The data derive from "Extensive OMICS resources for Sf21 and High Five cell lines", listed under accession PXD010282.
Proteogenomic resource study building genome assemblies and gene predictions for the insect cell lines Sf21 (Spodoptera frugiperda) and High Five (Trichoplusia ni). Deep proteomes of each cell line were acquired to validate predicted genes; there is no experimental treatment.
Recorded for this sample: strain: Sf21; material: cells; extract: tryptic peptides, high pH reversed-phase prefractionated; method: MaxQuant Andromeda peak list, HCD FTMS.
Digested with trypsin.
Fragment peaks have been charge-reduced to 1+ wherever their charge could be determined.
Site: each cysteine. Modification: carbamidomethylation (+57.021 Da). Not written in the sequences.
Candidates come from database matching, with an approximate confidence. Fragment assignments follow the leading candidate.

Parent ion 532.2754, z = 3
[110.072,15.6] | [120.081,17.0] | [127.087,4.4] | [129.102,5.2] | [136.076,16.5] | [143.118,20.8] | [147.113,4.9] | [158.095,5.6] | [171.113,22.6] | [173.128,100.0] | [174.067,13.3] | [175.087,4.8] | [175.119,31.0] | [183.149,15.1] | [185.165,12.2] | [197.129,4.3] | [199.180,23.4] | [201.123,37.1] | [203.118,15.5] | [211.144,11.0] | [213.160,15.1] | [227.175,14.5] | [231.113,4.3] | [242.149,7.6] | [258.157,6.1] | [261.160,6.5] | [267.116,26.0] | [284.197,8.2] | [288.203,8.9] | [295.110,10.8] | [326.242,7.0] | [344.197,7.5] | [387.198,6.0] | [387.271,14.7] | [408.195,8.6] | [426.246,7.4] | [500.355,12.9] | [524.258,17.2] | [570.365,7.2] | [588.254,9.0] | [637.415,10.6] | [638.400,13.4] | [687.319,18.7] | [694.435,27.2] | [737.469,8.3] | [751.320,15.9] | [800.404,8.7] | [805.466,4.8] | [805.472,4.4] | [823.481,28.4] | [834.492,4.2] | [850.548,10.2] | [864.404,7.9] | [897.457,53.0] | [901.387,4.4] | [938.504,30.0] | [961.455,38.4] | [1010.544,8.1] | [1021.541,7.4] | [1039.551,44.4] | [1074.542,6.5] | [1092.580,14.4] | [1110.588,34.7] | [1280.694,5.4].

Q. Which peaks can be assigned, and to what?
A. 110.072 (imm H) | 120.081 (imm F) | 136.076 (imm Y) | 158.095 (y1-17) | 175.119 (y1) | 231.113 (b2-64) | 258.157 (y2-64) | 267.116 (a2) | 295.110 (b2) | 344.197 (b3-64) | 387.198 (y3-64) | 408.195 (b3) | 524.258 (y4-64) | 570.365 (b5-64) | 588.254 (y4) | 687.319 (y5-64) | 751.320 (y5) | 800.404 (y6-64) | 864.404 (y6) | 897.457 (y7-64) | 961.455 (y7) | 1010.544 (y8-64) | 1074.542 (y8)

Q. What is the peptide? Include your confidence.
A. M(+15.99)FLILPLYHEM(+15.99)R 99%

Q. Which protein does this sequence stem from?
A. Probable E3 ubiquitin-protein ligase HERC3 isoform X1 (LOC118268157, A0A9R0EBV1, Spodoptera frugiperda), residues 526 to 537 (shared; other genes: 2).

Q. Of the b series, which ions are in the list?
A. b2 and b3.

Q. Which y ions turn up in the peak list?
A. y1, y4, y5, y6, y7 and y8.

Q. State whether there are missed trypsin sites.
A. It has none.